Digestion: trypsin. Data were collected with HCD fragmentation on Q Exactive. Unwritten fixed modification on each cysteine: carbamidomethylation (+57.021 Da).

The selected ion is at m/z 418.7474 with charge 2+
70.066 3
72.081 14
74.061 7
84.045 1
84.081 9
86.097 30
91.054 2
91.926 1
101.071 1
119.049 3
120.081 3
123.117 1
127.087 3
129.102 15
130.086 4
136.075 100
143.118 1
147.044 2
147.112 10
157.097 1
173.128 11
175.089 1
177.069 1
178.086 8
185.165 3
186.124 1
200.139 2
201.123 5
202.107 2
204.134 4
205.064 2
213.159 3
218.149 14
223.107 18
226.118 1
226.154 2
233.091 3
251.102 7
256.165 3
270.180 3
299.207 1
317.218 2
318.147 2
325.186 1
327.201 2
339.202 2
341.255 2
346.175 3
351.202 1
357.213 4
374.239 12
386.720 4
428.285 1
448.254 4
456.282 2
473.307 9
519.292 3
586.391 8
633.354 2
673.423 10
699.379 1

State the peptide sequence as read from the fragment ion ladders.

A precursor at m/z 418.7474 with charge 2+ means a neutral mass of 835.480 Da.

Starting from water plus a proton (19.018), the y series reads from the C-terminus:
y1 147.112: +128.094 = K
y2 218.149: +71.037 = A
y3 317.218: +99.069 = V
y4 374.239: +57.021 = G
y5 473.307: +99.068 = V
y6 586.391: +113.084 = L/I
y7 673.423: +87.032 = S
Going from the last y ion to the whole peptide (MH+): 163.06 = Y

For the matched peptide, YSLVGVAK, the calculated mass is 835.480 Da. The ladders do not distinguish L from I.

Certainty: 0.99
Ions assigned: 72.08 is V immonium; 84.08 is K-17 immonium; 86.10 is L/I immonium; 129.10 is y1-18; 130.09 is y1-17; 136.08 is Y immonium; 147.11 is y1; 157.10 is int(VG); 185.17 is int(LV-28); 200.14 is y2-18; 201.12 is y2-17; 213.16 is int(LV); 218.15 is y2; 223.11 is a2; 233.09 is b2-18; 251.10 is b2; 256.17 is int(VGV); 270.18 is int(LVG); 299.21 is y3-18; 317.22 is y3; 327.20 is int(VGVA); 346.18 is b3-18; 357.21 is y4-17; 374.24 is y4; 456.28 is y5-17; 473.31 is y5; 586.39 is y6; 673.42 is y7